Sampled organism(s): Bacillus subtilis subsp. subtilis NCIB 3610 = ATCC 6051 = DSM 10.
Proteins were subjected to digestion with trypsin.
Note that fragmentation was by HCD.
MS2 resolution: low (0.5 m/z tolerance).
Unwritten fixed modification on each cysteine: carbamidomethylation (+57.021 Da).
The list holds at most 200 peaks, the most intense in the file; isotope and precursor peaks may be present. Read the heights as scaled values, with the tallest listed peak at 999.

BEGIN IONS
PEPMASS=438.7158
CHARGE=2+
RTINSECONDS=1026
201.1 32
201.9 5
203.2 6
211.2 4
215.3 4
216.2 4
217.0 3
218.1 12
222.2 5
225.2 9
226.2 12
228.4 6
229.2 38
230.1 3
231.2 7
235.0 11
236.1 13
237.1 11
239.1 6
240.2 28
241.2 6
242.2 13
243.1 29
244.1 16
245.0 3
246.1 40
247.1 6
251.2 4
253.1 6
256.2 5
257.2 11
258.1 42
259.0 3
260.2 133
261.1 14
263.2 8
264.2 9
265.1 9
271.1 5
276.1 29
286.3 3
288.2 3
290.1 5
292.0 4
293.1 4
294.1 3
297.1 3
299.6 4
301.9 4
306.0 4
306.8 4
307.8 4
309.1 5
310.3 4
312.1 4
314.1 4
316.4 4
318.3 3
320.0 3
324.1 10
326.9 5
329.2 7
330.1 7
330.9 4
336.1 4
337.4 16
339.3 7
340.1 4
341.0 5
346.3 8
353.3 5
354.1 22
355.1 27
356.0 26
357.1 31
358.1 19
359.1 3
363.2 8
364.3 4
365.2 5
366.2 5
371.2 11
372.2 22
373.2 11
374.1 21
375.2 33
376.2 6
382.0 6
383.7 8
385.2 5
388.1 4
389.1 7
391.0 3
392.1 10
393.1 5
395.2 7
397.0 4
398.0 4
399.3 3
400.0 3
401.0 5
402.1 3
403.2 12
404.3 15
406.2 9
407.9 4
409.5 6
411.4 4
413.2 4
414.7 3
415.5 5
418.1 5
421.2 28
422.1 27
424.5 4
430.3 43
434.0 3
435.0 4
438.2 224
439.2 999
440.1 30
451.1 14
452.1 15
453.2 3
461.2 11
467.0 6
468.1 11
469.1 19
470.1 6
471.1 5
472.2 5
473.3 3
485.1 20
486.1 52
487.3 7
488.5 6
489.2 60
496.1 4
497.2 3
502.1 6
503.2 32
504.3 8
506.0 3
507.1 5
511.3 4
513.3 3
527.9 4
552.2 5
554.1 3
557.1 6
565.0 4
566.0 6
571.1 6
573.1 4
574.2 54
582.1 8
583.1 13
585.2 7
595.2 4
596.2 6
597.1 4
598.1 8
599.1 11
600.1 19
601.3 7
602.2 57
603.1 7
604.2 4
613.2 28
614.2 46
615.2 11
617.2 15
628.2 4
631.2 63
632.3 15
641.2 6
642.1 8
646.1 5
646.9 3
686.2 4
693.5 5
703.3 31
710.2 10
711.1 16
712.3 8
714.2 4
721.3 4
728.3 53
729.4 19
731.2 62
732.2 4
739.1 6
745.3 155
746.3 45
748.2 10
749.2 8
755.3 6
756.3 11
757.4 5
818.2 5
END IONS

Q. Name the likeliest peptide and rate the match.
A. MNQQDIK
Match probability: 98%
Alternatives: -

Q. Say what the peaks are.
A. 745.3 [y6], 260.2 [y2], 631.2 [y5], 746.3 [y6 M+1], 246.1 [b2], 375.2 [y3], 503.2 [y4], 357.1 [b3-NH3], 374.1 [b3], 485.1 [b4-NH3], 600.1 [b5-NH3], 632.3 [y5 M+1], 617.2 [b5], 218.1 [a2], 504.3 [y4 M+1], 502.1 [b4], 376.2 [y3 M+1]

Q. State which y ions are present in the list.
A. y2, y3, y4, y5 and y6.

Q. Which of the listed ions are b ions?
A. b2, b3, b4 and b5.

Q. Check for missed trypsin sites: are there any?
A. It has none.